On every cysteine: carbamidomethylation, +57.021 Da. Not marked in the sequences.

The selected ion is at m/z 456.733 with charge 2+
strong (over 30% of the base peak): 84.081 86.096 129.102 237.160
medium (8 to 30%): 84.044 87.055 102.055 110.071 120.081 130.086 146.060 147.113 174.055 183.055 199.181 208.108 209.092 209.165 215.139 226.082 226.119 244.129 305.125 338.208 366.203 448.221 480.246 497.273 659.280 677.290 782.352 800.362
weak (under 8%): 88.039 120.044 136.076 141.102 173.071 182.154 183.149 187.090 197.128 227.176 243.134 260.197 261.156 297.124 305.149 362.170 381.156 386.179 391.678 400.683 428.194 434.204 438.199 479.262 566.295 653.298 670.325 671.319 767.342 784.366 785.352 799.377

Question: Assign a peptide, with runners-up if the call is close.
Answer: KDKS(ph)INK
Match probability: 99%
Next best: nothing close

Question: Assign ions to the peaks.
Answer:
84.081	Imm-K-NH3
86.096	Imm-L/I
87.055	Imm-N
88.039	Imm-D
129.102	y1-H2O
130.086	y1-NH3
147.113	y1
226.119	b2-H2O
244.129	b2
261.156	y2
448.221	precursor-NH3++
767.342	y6-NH3
784.366	y6

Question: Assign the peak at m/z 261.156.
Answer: m/z 261.156, ion y2, the last 2 residues (NK), charge 1+.

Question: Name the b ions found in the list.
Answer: b2.